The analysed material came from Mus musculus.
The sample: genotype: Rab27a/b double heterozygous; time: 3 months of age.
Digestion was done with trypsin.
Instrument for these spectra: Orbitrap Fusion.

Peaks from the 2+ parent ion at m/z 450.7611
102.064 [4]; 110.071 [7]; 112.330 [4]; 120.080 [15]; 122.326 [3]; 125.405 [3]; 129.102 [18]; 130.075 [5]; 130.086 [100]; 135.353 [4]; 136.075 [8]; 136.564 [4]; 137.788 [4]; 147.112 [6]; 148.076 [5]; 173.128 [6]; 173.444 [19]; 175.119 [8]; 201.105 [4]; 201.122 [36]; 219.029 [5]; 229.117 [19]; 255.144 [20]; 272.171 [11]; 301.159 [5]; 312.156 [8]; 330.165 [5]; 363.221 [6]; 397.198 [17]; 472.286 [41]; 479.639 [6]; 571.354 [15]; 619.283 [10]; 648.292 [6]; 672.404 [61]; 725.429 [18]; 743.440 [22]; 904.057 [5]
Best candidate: IDTVLSPR (65%) or IDVTLSPR (10%)
Two adjacent residues could be the other way round.
Observed mass: 899.508 Da
Fragment assignments for the leading candidate: [(175.12, "y1"), (201.12, "a2"), (229.12, "b2"), (255.14, "y2-NH3"), (272.17, "y2"), (312.16, "b3-H2O"), (330.17, "b3"), (472.29, "y4"), (571.35, "y5"), (672.40, "y6")]